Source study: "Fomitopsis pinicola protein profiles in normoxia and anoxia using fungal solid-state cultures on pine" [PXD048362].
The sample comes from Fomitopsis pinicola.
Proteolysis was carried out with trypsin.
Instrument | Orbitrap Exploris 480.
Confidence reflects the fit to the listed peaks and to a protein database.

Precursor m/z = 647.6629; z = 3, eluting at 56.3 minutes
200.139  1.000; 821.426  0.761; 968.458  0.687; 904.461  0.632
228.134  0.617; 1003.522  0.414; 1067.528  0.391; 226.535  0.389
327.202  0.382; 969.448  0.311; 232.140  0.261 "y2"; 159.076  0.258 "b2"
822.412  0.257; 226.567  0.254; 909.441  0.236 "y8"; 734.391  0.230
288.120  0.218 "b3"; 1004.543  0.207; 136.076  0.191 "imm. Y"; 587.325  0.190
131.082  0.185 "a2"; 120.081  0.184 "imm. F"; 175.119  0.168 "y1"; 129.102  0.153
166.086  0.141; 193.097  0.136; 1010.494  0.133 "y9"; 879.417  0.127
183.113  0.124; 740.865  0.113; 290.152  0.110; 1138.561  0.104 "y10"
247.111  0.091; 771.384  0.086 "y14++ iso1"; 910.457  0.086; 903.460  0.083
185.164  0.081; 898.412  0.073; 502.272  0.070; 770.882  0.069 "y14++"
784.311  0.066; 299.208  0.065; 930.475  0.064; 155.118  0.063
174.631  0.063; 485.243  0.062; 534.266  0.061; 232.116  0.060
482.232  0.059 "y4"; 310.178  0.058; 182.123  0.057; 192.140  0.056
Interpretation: SAEIFAAIQTPSKDYSGR
How sure: 0.98
Theoretical neutral mass: 1939.9640 Da; Precursor error: +1.5 ppm; Share of listed intensity explained: 20%; Neutral mass: 1939.967 Da
Likely co-fragmented peptide: NLVM(ox)SFNQIGR [z=2] - b2 228.134, b3 327.202, y5 587.325, y6 734.391, y7 821.426, y8 968.458, y9 1067.528